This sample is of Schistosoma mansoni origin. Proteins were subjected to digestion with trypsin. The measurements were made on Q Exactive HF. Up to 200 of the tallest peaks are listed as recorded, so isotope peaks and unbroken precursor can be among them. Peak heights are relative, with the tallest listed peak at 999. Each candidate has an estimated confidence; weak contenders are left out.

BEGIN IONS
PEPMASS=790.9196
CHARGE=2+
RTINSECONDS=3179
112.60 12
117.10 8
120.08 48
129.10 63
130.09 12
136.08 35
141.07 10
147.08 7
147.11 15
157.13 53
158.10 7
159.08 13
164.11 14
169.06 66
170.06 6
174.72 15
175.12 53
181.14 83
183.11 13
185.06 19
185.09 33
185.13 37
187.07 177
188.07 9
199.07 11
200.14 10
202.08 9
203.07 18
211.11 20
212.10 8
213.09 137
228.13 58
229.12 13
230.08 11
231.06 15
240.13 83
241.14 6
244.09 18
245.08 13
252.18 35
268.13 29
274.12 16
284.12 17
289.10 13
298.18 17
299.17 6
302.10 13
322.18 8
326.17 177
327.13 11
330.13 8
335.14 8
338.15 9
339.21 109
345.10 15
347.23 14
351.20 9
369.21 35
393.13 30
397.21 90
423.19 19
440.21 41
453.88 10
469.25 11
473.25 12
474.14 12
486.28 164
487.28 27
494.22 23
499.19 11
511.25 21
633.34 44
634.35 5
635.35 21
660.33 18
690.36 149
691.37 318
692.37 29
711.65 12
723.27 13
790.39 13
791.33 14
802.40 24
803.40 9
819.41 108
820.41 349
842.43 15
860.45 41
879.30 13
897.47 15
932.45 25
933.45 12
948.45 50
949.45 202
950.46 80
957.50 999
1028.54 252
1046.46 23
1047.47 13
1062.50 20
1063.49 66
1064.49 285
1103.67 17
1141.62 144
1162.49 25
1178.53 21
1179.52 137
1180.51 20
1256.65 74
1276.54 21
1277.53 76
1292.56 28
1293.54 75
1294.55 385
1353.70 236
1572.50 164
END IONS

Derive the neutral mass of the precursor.
Using (m/z − 1.00728) × 2, the mass is 1579.825 Da.

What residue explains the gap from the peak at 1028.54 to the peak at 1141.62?
The spacing of 113.08 matches leucine or isoleucine (L/I), whose residue mass is 113.08.

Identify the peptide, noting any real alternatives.
INPDLAPSLQEVER
Est. probability: 99%

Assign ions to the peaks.
y1 = 175.12, a2 = 200.14, b2-NH3 = 211.11, b2 = 228.13, internal PSL = 298.18, internal PDL = 326.17, internal NPD = 327.13, internal LAPS = 369.21, internal PDLA = 397.21, b4-NH3 = 423.19, b4 = 440.21, y5 = 660.33, y7 = 860.45, y8 = 957.50, y9 = 1028.54, y10 = 1141.62, y11 = 1256.65, y12 = 1353.70

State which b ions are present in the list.
b2 and b4.

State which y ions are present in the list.
y1, y5, y7, y8, y9, y10, y11 and y12.